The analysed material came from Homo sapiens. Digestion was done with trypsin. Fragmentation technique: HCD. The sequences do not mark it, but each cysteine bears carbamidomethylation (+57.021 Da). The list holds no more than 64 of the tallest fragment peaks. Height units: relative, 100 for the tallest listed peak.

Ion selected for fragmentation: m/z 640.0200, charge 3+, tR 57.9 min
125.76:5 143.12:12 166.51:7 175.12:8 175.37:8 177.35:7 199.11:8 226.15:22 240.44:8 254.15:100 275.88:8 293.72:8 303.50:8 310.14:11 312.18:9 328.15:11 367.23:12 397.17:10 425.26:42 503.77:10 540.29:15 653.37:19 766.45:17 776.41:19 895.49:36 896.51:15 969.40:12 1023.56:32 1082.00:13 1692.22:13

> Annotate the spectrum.
  425.26 y3
  895.49 b8
  1023.56 b9
  653.37 y5
  766.45 y6
  540.29 y4
  503.77 y8-NH3²⁺
  312.18 y2
  175.12 y1

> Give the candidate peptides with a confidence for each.
1. (carb)-VQLPAETLQELLDLHR, very high, 99%

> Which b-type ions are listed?
b8 and b9.